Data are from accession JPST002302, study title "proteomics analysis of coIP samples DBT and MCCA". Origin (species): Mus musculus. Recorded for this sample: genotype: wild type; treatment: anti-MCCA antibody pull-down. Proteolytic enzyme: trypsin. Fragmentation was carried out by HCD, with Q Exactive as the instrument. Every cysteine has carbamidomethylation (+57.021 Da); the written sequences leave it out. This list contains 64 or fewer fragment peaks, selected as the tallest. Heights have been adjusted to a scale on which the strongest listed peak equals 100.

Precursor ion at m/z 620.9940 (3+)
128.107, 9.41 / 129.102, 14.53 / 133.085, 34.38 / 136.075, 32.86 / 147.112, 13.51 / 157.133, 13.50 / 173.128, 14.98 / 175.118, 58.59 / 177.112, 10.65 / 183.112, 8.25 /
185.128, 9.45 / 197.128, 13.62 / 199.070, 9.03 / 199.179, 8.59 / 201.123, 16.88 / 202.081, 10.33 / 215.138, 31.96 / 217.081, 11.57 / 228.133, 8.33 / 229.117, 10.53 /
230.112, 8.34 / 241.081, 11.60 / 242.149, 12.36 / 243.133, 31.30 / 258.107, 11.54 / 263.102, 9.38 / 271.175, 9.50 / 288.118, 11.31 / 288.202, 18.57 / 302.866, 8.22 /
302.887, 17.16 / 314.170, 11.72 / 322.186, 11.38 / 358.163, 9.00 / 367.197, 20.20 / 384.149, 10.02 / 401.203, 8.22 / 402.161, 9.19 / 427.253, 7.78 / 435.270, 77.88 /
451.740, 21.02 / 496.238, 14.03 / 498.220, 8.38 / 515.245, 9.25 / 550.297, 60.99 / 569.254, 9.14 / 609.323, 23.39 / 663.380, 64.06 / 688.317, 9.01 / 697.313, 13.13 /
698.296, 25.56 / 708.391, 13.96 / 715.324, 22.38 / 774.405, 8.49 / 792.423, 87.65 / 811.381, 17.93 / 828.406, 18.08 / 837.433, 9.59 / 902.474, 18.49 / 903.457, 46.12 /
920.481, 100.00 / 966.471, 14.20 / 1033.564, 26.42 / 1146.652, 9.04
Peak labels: 175.118 = y1 +R; 288.202 = y2 +L; 435.270 = y3 +F; 550.297 = y4 +D; 663.380 = y5 +I; 792.423 = y6 +E; 920.481 = y7 +Q; 1033.564 = y8 +I; 1146.652 = y9 +L; 774.405 = y13^2; 243.133 = b2 +LE; 314.170 = b3 +A; 515.245 = b5 +NS; 715.324 = b7 +EA; 828.406 = b8 +L; 271.175 = y2-NH3; 902.474 = y7-H2O; 903.457 = y7-NH3; 451.740 = y7-H2O^2; 498.220 = b5-NH3; 697.313 = b7-H2O; 698.296 = b7-NH3; 811.381 = b8-NH3; 215.138 = a2; 157.133 = internal AL-CO; 185.128 = internal AL; 199.070 = internal SE-H2O; 201.123 = internal ID-CO; 202.081 = internal NS; 217.081 = internal SE; 229.117 = internal ID; 230.112 = internal QE-CO; 242.149 = internal IQ; 258.107 = internal QE; 263.102 = internal DF; 288.118 = internal SEA; 401.203 = internal SEAL; 402.161 = internal EANS; 427.253 = internal EALI
What it could be:
1. LEANSEALIQEIDFLR (high)
PTMs: none
Elemental formula: C82H133N21O28
Bonds covered: 12 of 15
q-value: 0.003
Neutral mass: 1859.960 Da
Cleavage: one end was not made by the enzyme